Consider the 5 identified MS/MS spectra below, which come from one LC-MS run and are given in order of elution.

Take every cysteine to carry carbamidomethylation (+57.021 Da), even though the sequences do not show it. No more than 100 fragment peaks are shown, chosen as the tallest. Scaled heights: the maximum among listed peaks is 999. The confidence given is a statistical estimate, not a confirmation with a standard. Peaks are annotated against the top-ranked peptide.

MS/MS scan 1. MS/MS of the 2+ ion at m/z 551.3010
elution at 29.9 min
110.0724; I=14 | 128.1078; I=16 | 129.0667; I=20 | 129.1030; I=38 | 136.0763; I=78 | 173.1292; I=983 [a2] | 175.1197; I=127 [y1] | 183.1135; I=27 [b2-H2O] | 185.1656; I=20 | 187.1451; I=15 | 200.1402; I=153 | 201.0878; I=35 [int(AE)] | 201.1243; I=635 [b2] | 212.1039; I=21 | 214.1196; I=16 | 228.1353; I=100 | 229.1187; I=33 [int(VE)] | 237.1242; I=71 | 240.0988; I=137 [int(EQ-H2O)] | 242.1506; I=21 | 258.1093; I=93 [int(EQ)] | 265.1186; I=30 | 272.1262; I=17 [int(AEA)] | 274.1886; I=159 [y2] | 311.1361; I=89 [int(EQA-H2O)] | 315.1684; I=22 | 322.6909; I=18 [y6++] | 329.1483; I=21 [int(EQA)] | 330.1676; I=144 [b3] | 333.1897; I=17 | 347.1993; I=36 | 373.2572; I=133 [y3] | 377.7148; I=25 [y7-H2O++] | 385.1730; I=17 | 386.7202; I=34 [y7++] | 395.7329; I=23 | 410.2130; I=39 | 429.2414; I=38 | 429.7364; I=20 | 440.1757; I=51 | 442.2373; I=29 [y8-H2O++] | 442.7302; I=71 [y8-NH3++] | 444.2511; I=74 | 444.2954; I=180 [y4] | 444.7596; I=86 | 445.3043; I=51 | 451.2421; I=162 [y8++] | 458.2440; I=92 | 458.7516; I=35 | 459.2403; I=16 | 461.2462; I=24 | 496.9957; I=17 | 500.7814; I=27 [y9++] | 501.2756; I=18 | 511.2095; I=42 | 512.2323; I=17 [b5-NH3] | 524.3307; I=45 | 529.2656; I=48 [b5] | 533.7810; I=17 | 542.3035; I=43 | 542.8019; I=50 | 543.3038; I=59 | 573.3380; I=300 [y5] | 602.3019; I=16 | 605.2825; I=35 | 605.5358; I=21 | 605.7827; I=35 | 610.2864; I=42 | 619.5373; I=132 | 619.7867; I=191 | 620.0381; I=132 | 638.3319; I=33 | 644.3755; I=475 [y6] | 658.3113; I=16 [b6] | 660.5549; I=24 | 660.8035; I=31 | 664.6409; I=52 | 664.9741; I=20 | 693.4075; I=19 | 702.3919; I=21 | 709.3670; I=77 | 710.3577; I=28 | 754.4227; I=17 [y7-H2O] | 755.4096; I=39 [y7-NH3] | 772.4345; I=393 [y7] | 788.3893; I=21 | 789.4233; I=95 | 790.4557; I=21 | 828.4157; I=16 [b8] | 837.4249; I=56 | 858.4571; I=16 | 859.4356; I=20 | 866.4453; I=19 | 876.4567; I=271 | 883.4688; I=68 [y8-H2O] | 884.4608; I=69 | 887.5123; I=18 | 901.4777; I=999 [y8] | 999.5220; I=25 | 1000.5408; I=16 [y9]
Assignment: TVEQAEAVVR
Posterior probability: 0.99
Precursor error: +4.4 ppm

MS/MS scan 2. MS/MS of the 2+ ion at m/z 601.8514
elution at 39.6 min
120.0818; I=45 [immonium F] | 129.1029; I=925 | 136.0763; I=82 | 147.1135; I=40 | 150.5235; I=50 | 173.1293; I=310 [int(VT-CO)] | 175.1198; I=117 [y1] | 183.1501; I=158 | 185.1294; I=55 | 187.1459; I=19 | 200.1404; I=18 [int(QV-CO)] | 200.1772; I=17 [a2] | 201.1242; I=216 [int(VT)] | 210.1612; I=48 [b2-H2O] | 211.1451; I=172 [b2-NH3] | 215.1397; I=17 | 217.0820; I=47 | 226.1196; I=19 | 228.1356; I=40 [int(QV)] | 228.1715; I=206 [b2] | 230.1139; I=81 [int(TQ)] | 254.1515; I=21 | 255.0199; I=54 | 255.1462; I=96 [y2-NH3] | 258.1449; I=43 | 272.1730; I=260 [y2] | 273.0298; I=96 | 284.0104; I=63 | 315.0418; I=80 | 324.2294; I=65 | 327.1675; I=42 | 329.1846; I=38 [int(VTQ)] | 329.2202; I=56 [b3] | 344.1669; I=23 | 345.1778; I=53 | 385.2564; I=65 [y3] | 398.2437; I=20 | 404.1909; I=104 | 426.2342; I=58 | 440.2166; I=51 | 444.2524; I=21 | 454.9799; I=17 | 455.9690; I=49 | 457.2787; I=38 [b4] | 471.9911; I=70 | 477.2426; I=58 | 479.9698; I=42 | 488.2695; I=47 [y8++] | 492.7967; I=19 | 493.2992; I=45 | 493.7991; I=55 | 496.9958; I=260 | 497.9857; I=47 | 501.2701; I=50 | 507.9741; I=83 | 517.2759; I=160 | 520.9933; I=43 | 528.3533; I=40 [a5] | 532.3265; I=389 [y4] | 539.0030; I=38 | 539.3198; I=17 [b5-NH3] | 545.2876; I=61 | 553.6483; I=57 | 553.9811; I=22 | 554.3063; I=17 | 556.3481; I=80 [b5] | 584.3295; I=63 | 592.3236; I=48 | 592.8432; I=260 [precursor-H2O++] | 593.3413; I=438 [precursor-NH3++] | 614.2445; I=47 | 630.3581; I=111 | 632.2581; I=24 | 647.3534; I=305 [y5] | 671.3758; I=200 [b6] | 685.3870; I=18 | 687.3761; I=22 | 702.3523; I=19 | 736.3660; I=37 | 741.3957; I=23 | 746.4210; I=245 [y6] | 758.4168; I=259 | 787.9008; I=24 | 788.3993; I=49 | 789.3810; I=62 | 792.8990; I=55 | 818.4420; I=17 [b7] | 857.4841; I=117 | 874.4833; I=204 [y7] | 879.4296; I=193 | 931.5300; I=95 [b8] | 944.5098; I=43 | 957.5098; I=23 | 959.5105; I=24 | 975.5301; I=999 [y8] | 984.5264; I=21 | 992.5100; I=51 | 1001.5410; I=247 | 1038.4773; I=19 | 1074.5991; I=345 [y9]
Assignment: KVTQVDFLPR
Posterior probability: 0.99
Precursor error: +5.3 ppm

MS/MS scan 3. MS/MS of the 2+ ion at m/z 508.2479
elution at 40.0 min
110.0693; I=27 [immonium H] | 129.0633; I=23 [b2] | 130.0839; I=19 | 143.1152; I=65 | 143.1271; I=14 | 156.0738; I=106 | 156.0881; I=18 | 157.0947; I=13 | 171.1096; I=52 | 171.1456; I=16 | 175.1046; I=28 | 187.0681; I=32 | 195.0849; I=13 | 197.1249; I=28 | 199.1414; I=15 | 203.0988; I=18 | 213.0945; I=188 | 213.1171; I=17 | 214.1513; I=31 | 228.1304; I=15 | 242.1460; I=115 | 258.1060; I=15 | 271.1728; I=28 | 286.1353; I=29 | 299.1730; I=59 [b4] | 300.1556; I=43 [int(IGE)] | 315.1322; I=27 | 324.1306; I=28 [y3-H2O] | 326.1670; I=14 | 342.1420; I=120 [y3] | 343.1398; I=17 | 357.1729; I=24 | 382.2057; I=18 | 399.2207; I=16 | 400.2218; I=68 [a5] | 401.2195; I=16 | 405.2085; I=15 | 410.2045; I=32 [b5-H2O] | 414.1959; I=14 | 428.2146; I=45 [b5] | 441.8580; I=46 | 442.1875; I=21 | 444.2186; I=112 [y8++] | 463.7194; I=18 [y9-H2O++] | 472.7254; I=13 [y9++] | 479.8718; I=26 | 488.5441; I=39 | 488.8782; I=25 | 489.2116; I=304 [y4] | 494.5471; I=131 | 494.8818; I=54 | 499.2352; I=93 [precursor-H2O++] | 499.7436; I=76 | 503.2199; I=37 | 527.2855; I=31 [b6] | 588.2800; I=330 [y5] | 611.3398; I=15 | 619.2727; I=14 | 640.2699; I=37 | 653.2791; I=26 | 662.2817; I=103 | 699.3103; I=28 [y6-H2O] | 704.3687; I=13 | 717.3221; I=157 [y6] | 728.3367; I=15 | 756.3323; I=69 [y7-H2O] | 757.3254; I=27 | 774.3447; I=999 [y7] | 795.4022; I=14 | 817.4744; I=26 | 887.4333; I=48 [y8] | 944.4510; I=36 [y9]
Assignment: AGIGEVFEGH
Posterior probability: 0.99
Precursor error: +4.1 ppm

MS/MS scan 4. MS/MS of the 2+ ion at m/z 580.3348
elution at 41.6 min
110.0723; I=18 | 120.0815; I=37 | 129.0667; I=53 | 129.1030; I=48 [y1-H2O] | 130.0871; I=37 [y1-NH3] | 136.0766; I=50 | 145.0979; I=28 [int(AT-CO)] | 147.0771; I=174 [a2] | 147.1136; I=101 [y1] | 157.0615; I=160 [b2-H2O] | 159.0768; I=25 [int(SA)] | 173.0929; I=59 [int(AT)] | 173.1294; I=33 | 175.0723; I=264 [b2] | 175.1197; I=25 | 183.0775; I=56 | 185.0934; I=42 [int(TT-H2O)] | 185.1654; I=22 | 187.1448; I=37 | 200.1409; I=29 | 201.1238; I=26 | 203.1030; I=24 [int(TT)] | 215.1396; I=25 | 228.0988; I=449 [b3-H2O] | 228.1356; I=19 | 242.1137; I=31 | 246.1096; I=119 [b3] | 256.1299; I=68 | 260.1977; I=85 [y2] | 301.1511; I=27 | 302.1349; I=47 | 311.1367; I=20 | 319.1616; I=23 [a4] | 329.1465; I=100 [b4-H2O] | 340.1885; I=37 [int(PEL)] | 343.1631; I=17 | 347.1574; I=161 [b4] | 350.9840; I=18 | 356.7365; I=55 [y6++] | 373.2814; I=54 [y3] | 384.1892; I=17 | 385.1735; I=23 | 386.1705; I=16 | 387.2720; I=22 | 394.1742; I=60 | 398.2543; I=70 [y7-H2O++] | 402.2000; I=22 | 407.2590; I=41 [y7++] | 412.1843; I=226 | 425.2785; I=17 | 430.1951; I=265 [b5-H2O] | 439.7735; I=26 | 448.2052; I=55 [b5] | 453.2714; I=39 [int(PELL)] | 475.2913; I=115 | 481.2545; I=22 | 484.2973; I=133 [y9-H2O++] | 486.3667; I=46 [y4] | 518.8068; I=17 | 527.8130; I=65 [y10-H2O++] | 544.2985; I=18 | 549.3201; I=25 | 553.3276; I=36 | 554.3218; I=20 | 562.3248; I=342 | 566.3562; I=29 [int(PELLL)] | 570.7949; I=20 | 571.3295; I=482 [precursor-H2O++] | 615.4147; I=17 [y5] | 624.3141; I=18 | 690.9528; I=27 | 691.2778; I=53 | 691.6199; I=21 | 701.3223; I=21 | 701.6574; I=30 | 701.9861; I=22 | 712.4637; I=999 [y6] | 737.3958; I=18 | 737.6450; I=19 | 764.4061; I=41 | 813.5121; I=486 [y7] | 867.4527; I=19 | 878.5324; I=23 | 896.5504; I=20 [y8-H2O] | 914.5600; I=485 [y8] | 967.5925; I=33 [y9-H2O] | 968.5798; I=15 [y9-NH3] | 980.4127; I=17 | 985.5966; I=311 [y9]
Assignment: SSATTPELLLK
Posterior probability: 0.99
Precursor error: +4.7 ppm

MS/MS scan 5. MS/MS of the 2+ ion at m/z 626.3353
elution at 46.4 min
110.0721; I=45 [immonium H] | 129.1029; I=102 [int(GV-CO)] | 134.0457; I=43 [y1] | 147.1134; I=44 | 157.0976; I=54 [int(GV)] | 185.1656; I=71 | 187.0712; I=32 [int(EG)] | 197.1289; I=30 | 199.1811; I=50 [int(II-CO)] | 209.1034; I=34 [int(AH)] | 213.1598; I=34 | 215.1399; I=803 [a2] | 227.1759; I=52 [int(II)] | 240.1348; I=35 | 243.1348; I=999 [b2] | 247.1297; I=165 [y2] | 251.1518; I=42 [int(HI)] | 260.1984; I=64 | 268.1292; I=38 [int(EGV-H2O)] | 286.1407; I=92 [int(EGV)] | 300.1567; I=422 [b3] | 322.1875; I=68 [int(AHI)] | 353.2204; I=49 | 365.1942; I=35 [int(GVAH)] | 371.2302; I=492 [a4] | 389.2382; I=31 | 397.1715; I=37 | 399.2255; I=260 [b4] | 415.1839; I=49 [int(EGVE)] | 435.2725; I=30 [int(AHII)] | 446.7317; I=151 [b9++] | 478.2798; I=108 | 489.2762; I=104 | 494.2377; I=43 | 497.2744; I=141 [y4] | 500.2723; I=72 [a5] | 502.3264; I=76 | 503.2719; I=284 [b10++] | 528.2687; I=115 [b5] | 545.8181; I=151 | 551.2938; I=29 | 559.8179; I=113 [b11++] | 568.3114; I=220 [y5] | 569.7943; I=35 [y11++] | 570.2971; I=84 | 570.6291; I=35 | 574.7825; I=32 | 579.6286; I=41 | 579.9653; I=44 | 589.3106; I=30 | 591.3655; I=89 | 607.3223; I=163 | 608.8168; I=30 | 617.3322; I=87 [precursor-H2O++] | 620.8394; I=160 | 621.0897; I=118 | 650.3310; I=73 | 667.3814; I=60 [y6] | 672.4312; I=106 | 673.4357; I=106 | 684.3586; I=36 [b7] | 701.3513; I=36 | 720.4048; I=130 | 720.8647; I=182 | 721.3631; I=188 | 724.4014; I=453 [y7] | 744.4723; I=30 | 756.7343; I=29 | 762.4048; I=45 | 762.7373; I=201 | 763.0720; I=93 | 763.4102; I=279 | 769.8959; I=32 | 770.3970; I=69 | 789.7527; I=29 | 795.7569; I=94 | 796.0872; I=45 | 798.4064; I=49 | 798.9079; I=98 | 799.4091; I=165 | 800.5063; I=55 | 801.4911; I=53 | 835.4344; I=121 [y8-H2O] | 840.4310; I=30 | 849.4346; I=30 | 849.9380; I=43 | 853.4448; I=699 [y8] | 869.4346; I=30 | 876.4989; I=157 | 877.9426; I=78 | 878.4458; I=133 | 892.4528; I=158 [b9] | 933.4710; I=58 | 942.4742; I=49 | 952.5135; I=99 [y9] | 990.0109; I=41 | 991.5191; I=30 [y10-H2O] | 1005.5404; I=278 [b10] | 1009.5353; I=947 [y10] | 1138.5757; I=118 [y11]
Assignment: LEGVEGVAHIID
Posterior probability: 0.99
Precursor error: +4.3 ppm

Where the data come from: The sample material stems from Homo sapiens. Fragmentation mode: HCD.